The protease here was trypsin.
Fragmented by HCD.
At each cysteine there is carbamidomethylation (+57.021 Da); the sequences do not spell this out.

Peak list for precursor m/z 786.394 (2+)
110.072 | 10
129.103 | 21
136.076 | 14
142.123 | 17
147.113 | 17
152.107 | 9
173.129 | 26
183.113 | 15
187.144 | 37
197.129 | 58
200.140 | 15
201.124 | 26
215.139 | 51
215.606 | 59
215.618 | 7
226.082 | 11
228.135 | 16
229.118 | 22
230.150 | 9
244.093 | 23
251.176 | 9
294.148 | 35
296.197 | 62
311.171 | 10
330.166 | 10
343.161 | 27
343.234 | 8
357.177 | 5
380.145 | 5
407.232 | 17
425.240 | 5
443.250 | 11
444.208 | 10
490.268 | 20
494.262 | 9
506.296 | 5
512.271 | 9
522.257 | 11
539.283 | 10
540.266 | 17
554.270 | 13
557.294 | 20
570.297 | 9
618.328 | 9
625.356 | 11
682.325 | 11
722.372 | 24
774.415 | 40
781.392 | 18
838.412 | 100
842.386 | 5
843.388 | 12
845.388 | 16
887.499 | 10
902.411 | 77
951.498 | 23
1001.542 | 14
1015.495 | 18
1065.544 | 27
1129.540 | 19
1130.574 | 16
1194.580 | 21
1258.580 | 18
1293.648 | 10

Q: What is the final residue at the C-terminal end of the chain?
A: K, that is, lysine.

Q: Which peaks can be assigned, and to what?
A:
mz,ion
147.113,y1 +K
294.148,y2 +M[+15.9949]
407.232,y3 +L
554.270,y4 +M[+15.9949]
682.325,y5 +Q
845.388,y6 +Y
902.411,y7 +G
1015.495,y8 +I
1129.540,y9 +N
1258.580,y10 +E
215.139,b2 +LT
443.250,b4 +VE
557.294,b5 +N
129.103,y1-H2O
230.150,y2-CH4SO
343.234,y3-CH4SO
490.268,y4-CH4SO
618.328,y5-CH4SO
781.392,y6-CH4SO
838.412,y7-CH4SO
951.498,y8-CH4SO
1065.544,y9-CH4SO
1194.580,y10-CH4SO
1293.648,y11-CH4SO
197.129,b2-H2O
296.197,b3-H2O
425.240,b4-H2O
539.283,b5-H2O
540.266,b5-NH3
187.144,a2
173.129,int(TV-CO)
183.113,int(TV-H2O)
200.140,int(NI-CO)
201.124,int(TV)
226.082,int(EN-H2O)
228.135,int(NI)
229.118,int(VE)
244.093,int(EN)
330.166,int(TVE)
343.161,int(VEN)
357.177,int(ENI)
444.208,int(TVEN)
136.076,immonium Y

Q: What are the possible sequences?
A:
1. LTVENIGYQM[+15.9949]LM[+15.9949]K: 0.99

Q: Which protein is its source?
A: SURP and G-patch domain-containing protein 1 (SUGP1, Q8IWZ8, Homo sapiens), residues 560 to 572.

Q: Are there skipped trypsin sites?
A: None.

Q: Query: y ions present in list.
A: y1, y2, y3, y4, y5, y6, y7, y8, y9 and y10.

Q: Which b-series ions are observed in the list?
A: b2, b4 and b5.